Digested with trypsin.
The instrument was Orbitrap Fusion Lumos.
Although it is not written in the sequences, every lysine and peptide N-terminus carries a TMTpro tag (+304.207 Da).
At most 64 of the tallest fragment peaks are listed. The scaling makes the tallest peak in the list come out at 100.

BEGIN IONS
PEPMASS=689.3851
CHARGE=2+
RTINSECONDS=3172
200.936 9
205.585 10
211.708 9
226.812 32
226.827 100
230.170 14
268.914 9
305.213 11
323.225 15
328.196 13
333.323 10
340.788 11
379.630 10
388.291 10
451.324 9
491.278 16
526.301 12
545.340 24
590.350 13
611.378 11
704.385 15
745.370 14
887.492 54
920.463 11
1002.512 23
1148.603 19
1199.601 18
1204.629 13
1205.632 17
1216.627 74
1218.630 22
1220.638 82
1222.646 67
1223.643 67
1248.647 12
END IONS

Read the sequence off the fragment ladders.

The precursor at m/z 689.3851, charge 2+, has a neutral mass of 1376.756 Da.

y ions in order from the C-terminus, measured from water plus a proton (19.018):
y? 545.340: +526.322 = a gap that this step does not resolve
y? 887.492: +342.152 = a gap that this step does not resolve
y? 1002.512: +115.020 = D
Beyond the last y ion, up to the whole peptide (MH+): 375.25 = A with the terminal +304.21

The b series is read from the N-terminus and starts from a proton (1.007):
b? 491.278: +490.271 = maybe W, or A + D, or E + G, after taking off the terminal +304.21; order not shown
b? 590.350: +99.072 = V
b? 704.385: +114.035 = N
b? 920.463: +216.078 = maybe C + L/I, or D + T, or E + S; order not shown
Subtract the last b ion from the whole peptide (MH+, less water): 439.29 = a gap that this step does not resolve

Given the precursor mass, the b ion at 704.385 and the y ion at 545.340 break bonds that are 129.05 apart: E
Given the precursor mass, the b ion at 920.463 and the y ion at 545.340 break bonds that are 87.03 apart: S

The steps fix ADVNES<gap 439.29>, where a mass stands for residues that they leave open.

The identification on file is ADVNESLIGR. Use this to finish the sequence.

439.29 = LIGR (calculated 439.291)
Peptide mass: 1376.758 Da (calculated).

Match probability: 99%
Peak annotations: 305.213 whole tag; 328.196 y3-NH3; 491.278 b2; 545.340 y5; 590.350 b3; 704.385 b4; 887.492 y8; 920.463 b6; 1002.512 y9